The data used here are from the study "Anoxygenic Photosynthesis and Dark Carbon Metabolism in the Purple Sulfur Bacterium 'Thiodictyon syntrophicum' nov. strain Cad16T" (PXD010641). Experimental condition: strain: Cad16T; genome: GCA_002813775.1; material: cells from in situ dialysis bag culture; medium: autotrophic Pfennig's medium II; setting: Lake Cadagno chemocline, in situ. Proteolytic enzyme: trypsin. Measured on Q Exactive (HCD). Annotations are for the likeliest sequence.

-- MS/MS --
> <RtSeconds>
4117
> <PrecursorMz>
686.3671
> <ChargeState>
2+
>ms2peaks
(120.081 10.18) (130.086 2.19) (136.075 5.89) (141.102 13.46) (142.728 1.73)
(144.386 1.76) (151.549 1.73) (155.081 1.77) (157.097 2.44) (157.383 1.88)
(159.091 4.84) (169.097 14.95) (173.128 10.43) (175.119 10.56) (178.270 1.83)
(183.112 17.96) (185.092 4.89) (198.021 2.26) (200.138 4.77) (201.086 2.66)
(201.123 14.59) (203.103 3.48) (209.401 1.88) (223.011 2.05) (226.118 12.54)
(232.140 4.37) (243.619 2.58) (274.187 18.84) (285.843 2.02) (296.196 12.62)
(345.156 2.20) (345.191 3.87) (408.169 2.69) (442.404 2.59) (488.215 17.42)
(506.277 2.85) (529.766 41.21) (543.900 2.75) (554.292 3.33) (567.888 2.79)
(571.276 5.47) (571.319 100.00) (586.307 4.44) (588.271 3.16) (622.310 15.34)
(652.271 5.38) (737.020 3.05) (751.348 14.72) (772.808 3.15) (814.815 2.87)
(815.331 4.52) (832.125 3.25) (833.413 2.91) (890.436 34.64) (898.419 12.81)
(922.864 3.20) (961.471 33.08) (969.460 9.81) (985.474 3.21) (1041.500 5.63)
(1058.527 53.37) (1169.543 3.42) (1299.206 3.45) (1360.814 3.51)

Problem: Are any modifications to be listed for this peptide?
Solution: No, none.

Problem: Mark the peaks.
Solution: y1 +R (175.119), y2 +V (274.187), y5 +PAE (571.319), y7 +FD (833.413), y8 +G (890.436), y9 +A (961.471), y10 +P (1058.527), y10^2 (529.766), y11^2 +L (586.307), b2 +VT (201.123), y5-NH3 (554.292), y10-NH3 (1041.500), b2-H2O (183.112), b3-H2O (296.196), a2 (173.128), internal PA-CO (141.102), internal PA (169.097), internal AE (201.086), internal PAG (226.118), internal PAGFD (488.215), imm F (120.081)

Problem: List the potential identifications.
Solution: VTLPAGFDPAEVR
Reliability: very high, 99%

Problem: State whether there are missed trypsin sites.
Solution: There are none.

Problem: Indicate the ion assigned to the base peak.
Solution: The peak at m/z 571.319 is assigned to y5, which represents the last 5 residues (PAEVR), charge 1+.

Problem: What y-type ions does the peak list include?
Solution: y1, y2, y5, y7, y8, y9, y10 and y11.